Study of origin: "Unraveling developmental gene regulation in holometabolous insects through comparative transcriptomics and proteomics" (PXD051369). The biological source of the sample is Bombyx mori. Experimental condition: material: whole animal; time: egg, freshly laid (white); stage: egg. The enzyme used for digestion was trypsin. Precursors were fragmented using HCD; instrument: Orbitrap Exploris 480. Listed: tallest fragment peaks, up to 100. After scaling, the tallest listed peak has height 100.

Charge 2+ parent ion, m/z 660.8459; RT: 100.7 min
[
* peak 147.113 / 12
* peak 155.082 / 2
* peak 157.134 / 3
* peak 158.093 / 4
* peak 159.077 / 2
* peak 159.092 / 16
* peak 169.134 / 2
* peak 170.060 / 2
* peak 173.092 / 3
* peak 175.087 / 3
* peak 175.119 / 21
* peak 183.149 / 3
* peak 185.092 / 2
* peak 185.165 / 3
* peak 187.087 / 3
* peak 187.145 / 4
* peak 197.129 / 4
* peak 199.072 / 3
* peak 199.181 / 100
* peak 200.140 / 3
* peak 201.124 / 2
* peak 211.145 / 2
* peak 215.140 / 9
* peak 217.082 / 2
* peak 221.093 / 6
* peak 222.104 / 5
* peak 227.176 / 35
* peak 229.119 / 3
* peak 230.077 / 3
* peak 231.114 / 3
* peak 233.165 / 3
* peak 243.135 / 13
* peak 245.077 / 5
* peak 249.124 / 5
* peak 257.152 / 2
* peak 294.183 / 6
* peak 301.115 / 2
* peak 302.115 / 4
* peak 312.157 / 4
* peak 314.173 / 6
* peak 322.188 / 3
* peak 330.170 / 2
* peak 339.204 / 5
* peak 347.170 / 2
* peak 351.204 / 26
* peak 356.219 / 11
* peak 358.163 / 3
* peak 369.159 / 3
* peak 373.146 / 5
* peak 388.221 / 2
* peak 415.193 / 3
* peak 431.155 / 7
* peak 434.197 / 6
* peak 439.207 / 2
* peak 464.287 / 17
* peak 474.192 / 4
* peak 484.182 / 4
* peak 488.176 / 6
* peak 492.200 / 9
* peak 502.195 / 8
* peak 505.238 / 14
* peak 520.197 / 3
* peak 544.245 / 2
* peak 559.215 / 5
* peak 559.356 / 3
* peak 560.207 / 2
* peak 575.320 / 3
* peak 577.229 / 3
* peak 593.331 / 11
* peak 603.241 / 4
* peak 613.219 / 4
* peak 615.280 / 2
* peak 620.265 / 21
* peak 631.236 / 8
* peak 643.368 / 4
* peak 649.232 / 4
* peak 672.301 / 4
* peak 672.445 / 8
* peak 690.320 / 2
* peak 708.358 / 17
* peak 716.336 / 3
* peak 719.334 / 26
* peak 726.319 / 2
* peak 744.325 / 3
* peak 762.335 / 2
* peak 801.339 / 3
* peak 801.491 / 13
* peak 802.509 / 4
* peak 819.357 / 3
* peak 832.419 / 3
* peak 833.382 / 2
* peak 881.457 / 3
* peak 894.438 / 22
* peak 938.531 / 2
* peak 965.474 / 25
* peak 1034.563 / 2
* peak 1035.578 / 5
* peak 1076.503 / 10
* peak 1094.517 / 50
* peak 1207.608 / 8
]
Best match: IIEAWDEIGFK - almost certain, 99%
Monoisotopic mass: 1319.6762 Da
Precursor mass error: +0.8 ppm
Intensity explained: 57%
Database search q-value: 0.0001
Taxon: Bombyx mori
Observed mass: 1319.677 Da
Residues the ladder does not order: none
Interpreted peaks:
- 147.11: y1
- 159.09: imm(W)
- 199.18: a2
- 215.14: int(IE-CO)
- 217.08: int(DE-CO)
- 227.18: b2
- 243.14: int(IE)
- 245.08: int(DE)
- 294.18: y2
- 302.12: int(WD)
- 314.17: int(IEA)
- 351.20: y3
- 356.22: b3
- 358.16: int(DEI)
- 431.16: int(WDE)
- 439.21: y7-NH3(2+)
- 464.29: y4
- 502.20: int(EAWD)
- 544.25: int(WDEI)
- 575.32: y5-H2O
- 593.33: y5
- 708.36: y6
- 894.44: y7
- 965.47: y8
- 1076.50: y9-H2O
- 1094.52: y9
- 1207.61: y10